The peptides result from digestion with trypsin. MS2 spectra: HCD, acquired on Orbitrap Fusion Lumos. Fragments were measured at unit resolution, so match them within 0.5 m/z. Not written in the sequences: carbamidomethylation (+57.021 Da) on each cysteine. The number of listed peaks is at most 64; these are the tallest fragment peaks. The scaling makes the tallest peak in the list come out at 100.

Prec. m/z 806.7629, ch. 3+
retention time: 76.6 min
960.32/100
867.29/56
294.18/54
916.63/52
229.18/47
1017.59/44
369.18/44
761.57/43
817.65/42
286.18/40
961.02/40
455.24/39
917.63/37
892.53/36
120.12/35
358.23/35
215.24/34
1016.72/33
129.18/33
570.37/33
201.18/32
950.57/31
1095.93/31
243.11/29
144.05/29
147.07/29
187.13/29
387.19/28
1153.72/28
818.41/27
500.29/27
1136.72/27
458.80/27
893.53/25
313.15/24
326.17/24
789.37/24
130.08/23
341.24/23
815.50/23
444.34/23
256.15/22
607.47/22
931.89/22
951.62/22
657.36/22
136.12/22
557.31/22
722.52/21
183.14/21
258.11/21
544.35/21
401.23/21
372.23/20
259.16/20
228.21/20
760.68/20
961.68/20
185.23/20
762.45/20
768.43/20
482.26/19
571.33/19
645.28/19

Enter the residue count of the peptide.
23 residues in total.

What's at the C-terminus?
Lysine, symbol K.

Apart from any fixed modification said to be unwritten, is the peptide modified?
None to report.

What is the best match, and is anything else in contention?
LDGTLGEVIGDDVNKGIDTLVFK
Posterior probability: 99%

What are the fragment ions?
120.12 [immonium F], 129.18 [y1-H2O], 147.07 [y1], 201.18 [a2], 229.18 [b2], 258.11 [a3], 286.18 [b3], 294.18 [y2], 369.18 [b4-H2O], 387.19 [b4], 482.26 [b5-H2O], 500.29 [b5], 557.31 [b6], 607.47 [y5], 722.52 [y6], 817.65 [y15++], 867.29 [y16++], 892.53 [y8], 893.53 [y8 isotope], 931.89 [y17++], 960.32 [y18++], 1016.72 [y19++], 1095.93 [y21++], 1136.72 [b22++]